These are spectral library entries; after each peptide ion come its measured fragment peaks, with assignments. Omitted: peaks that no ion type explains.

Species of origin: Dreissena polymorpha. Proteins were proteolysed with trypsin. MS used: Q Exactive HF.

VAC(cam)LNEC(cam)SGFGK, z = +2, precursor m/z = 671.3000
120.081 167 Imm-F
129.102 426 y1-H2O
130.086 101 y1-NH3
133.043 999 Imm-C(cam)
143.118 547 a2
147.113 183 y1
171.113 371 b2
186.123 116 y2-H2O
204.134 374 y2
232.075 238 internal AC(cam)
244.092 53 internal NE
246.127 681 internal C(cam)L-CO
274.121 139 internal C(cam)L
303.149 58 a3
331.143 595 b3
351.201 157 y3
408.226 304 y4
495.255 282 y5
577.742 56 y10-NH3²⁺
655.285 412 y6
766.323 99 y7-H2O
784.324 288 y7
881.341 131 y8-NH3
898.371 924 y8
1011.452 472 y9
1171.492 282 y10
1242.532 148 y11
Match probability: 99%